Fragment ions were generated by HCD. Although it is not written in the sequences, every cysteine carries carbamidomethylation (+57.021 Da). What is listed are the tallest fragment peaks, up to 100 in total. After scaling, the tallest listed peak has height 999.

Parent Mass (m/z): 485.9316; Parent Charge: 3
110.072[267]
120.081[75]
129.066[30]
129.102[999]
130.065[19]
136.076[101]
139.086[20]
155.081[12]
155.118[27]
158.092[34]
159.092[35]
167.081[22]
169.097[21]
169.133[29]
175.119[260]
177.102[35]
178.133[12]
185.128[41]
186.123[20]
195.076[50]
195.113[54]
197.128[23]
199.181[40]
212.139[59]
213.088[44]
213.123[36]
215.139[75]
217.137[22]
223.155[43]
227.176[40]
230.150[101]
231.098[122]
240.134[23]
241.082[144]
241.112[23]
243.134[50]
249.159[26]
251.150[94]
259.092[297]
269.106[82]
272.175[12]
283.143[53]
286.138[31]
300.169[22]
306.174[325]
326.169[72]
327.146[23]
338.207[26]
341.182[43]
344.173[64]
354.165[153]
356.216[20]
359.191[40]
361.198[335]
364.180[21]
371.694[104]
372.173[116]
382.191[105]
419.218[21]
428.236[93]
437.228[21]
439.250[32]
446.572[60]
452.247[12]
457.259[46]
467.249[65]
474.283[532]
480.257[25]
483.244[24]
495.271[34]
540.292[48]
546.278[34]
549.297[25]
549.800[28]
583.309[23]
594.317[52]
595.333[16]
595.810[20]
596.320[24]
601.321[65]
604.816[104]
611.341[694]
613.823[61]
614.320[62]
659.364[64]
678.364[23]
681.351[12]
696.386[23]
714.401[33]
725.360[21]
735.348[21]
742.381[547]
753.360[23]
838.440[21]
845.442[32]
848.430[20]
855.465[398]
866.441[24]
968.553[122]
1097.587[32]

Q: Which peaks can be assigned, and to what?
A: H immonium at 110.07, y1-NH3 at 158.09, W immonium at 159.09, y1 at 175.12, int(IL-CO) at 199.18, b2-H2O at 212.14, b2-NH3 at 213.12, int(EI-CO) at 215.14, int(HL-CO) at 223.16, int(IL) at 227.18, b2 at 230.15, int(EE-CO) at 231.10, int(EE-H2O) at 241.08, int(MH-CO) at 241.11, int(EI) at 243.13, int(HL) at 251.15, int(EE) at 259.09, int(MH) at 269.11, int(LW-CO) at 272.18, int(LW) at 300.17, y4^2 at 306.17, int(EIL-H2O) at 338.21, b3-H2O at 341.18, y2-NH3 at 344.17, int(EEI-H2O) at 354.17, int(EIL) at 356.22, b3 at 359.19, y2 at 361.20, y5^2 at 371.69, int(EEI) at 372.17, int(LMH) at 382.19, y6^2 at 428.24, int(HLW) at 437.23, y10^3 at 452.25, y3-NH3 at 457.26, y3 at 474.28, precursor-NH3^3 at 480.26, b8-NH3^2 at 483.24, int(ILMH) at 495.27, y8-H2O^2 at 540.29, y8^2 at 549.30, y8^2 M+1 at 549.80, b5-H2O at 583.31, y4-NH3 at 594.32, b5 at 601.32, y9-H2O^2 at 604.82, y4 at 611.34, y9^2 at 613.82, y9^2 M+1 at 614.32, b6-H2O at 696.39, b6 at 714.40, y5-NH3 at 725.36, y5 at 742.38, y6-NH3 at 838.44, b7 at 845.44, y6 at 855.47, y7 at 968.55, y8 at 1097.59

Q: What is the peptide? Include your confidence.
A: TKEEILMHLWR (near certain, 98%)